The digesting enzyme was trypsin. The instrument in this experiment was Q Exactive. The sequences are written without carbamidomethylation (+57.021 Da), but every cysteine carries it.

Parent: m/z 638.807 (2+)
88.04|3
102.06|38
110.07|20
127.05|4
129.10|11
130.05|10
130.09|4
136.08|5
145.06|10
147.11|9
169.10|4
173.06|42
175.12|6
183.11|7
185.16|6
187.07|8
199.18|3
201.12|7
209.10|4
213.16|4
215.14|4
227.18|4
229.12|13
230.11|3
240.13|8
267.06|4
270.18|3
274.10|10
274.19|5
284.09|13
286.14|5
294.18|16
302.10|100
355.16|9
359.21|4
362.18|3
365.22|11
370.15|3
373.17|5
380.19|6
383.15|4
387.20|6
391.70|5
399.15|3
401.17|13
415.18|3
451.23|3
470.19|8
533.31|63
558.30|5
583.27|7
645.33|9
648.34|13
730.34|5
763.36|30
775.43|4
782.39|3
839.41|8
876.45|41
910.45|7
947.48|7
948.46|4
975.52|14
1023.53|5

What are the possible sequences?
{"DGEVLDDPAAFK": "99%"}

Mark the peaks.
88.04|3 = a1
102.06|38 = imm(E)
110.07|20 = ?
127.05|4 = ?
129.10|11 = y1-H2O
130.05|10 = ?
130.09|4 = y1-NH3
136.08|5 = ?
145.06|10 = a2
147.11|9 = y1
169.10|4 = int(PA)
173.06|42 = b2
175.12|6 = ?
183.11|7 = ?
185.16|6 = int(VL-CO)
187.07|8 = int(GE)
199.18|3 = ?
201.12|7 = int(EV-CO)
209.10|4 = ?
213.16|4 = int(VL)
215.14|4 = ?
227.18|4 = ?
229.12|13 = int(EV)
230.11|3 = ?
240.13|8 = int(PAA)
267.06|4 = ?
270.18|3 = ?
274.10|10 = a3
274.19|5 = ?
284.09|13 = b3-H2O
286.14|5 = int(GEV)
294.18|16 = y2
302.10|100 = b3
355.16|9 = int(DPAA)
359.21|4 = ?
362.18|3 = ?
365.22|11 = y3
370.15|3 = ?
373.17|5 = a4
380.19|6 = ?
383.15|4 = b4-H2O
387.20|6 = int(PAAF)
391.70|5 = ?
399.15|3 = int(DDPA)
401.17|13 = b4
415.18|3 = ?
451.23|3 = ?
470.19|8 = ?
533.31|63 = y5
558.30|5 = ?
583.27|7 = ?
645.33|9 = ?
648.34|13 = y6
730.34|5 = ?
763.36|30 = y7
775.43|4 = ?
782.39|3 = ?
839.41|8 = ?
876.45|41 = y8
910.45|7 = ?
947.48|7 = ?
948.46|4 = ?
975.52|14 = y9
1023.53|5 = ?
Probable second peptide in the scan: ELHALTQVLAGHGANVER, 3+, precursor 639.01. Ions: y1 175.12, b3 380.19, b4 451.23, y6 645.33, y7 782.39, y8 839.41, y9 910.45, y10 1023.53